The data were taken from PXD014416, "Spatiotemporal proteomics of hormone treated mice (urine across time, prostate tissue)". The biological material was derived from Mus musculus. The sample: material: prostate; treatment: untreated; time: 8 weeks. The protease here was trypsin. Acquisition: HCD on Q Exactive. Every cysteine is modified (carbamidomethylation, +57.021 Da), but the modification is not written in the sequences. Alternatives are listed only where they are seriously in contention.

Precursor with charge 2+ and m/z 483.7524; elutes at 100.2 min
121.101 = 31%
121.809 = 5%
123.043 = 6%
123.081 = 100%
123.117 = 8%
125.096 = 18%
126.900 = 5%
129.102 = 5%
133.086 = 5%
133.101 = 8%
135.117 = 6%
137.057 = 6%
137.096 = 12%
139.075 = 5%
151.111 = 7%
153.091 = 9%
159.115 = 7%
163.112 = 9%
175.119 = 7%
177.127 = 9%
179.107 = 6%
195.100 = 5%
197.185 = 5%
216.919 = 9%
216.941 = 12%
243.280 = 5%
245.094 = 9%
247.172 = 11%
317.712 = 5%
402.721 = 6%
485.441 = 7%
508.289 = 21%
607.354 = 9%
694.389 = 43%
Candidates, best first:
#1 GSQSVSFVR (prob. 99%)
Elemental formula: C41H67N13O14
Error: -2.9 ppm
Cleavages seen: 4 of 8
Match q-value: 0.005
From protein: Mucin-2 (Fcgbpl1, E9PVG8)
Location: 497-505
Organism: Mus musculus
Precursor neutral mass: 965.490 Da
Residues whose order the peaks leave open: G1-Q3, S6-V8
Peak labels:
- y1, 175.119
- y7-H2O++, 402.721
- y4, 508.289
- y5, 607.354
- y6, 694.389